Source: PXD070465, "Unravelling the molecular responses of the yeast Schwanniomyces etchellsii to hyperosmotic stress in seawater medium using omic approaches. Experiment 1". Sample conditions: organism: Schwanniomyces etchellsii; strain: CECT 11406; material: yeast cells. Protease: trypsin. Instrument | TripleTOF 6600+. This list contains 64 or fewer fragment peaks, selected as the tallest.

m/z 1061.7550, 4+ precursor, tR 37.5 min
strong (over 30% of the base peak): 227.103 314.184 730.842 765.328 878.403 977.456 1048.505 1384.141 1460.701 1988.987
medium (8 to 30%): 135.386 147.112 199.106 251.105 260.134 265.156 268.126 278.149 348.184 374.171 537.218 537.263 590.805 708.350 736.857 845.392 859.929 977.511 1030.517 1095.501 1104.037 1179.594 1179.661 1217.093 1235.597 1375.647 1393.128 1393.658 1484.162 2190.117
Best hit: LKLTQHDDDIYEQFLEAFPEYSTPESVAVINEEDMK
How sure: 90%
Error: +1.8 ppm
Matched intensity: 59%
Bond coverage: 11 of 35
Precursor neutral mass: 4242.991 Da
Stretches of unproven order: L1-I10, Y11-E16, P19-E20, Y21-T23, P24-V27, I30-D34
Marked peaks: 147.112 = y1, 227.103 = int. PE, 251.105 = int. YS, 278.149 = y2, 374.171 = int. FPE, 730.842 = y13^2, 878.403 = y7, 977.456 = y8, 1030.517 = b17^2, 1048.505 = y9, 1095.501 = b18-17^2, 1104.037 = b18^2, 1179.594 = b10, 1217.093 = b20^2, 1384.141 = b23-17^2, 1460.701 = y13, 1988.987 = b16